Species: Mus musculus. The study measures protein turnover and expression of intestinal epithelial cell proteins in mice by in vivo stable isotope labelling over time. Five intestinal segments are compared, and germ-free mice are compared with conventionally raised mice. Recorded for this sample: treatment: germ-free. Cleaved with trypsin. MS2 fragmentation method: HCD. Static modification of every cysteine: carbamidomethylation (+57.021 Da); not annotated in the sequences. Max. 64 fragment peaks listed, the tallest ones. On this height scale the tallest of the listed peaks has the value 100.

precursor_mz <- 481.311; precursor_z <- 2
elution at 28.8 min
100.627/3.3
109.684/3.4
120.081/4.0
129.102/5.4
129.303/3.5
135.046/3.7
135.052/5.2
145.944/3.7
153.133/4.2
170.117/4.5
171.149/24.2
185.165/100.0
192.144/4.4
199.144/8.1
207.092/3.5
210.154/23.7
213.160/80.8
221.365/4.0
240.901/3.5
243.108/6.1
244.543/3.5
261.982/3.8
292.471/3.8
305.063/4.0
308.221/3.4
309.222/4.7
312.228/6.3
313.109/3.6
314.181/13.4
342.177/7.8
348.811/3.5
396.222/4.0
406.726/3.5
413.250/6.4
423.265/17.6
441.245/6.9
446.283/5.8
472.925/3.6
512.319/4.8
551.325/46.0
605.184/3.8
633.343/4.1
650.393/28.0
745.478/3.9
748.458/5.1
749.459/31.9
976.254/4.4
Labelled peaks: 153.13 -> y1 | 210.15 -> y2 | 309.22 -> y3 | 423.27 -> y5 | 551.33 -> y7 | 650.39 -> y8 | 749.46 -> y9 | 213.16 -> b2 | 312.23 -> b3 | 192.14 -> y2-H2O | 185.17 -> a2 | 171.15 -> internal VV-CO | 199.14 -> internal VV | 243.11 -> internal GAGG
Ranked matches:
1. LVVVGAGGVGK(+6) | 0.99
Modifications: a heavy SILAC label on K11 | Calculated monoisotopic mass: 960.6063 Da | Matched intensity: 72% | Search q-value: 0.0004 | Observed mass: 960.607 Da